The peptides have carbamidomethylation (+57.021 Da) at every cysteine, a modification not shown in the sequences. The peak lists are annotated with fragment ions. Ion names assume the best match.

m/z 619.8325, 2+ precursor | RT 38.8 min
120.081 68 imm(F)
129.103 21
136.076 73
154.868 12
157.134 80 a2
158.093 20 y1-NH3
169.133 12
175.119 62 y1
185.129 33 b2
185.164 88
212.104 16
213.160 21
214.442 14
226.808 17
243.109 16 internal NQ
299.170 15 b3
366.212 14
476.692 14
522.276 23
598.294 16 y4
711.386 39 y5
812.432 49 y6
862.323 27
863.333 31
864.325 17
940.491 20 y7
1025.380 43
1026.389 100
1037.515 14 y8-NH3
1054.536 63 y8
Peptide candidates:
1) AINQTLFFER (99%)
Precursor error: +4.0 ppm | Matched intensity: 48% | Bond coverage: 6 of 9 | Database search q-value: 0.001 | Protein match: Peroxidase (OLEA9_A080479, A0A8S0PG50) | Residues: 313-322 | Species: Olea europaea | Measured neutral mass: 1237.650 Da | Specificity: one end was not made by the enzyme | Residues whose order the peaks leave open: A1-I2, F7-E9

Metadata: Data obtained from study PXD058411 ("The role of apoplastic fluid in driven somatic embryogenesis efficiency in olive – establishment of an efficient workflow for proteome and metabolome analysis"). Organism: Olea europaea subsp. europaea. Sample conditions: strain: cultivar Galega vulgar, embryogenic line; material: conditioned culture medium (secretome). The enzyme used for digestion was trypsin. Measured on Orbitrap Exploris 240.